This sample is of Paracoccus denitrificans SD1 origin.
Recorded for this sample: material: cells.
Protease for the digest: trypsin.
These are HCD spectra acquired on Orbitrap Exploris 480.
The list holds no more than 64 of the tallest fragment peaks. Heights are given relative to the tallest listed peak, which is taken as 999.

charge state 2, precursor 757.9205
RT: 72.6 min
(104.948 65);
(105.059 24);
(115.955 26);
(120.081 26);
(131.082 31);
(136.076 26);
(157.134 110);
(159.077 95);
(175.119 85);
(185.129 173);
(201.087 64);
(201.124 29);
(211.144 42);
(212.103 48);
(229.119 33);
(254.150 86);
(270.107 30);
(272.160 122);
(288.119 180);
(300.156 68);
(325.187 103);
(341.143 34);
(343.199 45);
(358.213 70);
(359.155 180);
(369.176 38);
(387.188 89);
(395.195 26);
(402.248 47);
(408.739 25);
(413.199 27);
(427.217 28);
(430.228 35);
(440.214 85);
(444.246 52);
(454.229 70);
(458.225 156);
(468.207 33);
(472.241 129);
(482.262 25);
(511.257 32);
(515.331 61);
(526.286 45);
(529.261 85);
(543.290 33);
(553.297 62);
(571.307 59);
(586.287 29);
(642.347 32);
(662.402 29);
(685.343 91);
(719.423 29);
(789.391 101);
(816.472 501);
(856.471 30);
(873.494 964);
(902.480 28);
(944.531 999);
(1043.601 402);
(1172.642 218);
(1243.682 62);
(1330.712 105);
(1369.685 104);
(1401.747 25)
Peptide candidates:
1. IASAEVAGPGFLNLR (99%)
Modifications: none
Formula: C68H111N19O20
Cleavages seen: 13 of 14
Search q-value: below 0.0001
Precursor neutral mass: 1513.826 Da
Residues whose order the peaks leave open: N13-L14
Interpreted peaks: y9 = 944.531, y8 = 873.494, y7 = 816.472, y10 = 1043.601, y11 = 1172.642, internal ASAE = 359.155, internal SAE = 288.119, b2 = 185.129, b5 = 472.241, b3 = 272.160, a2 = 157.134, y13 = 1330.712, b4-H2O = 325.187, internal AS = 159.077, internal SAEV = 387.188, b3-H2O = 254.150, y1 = 175.119, b5-H2O = 454.229, internal AEV = 300.156, internal AE = 201.087, y12 = 1243.682, b6-H2O = 553.297, y4 = 515.331, b6 = 571.307, a5 = 444.246, internal GPG = 212.103, y3 = 402.248, b4 = 343.199, internal EV = 229.119, b7 = 642.347, internal AS-CO = 131.082, internal SAE-H2O = 270.107, y8-NH3 = 856.471, y6 = 719.423, internal EV-CO = 201.124, y5 = 662.402, imm. F = 120.081, y7++ = 408.739, y14 = 1401.747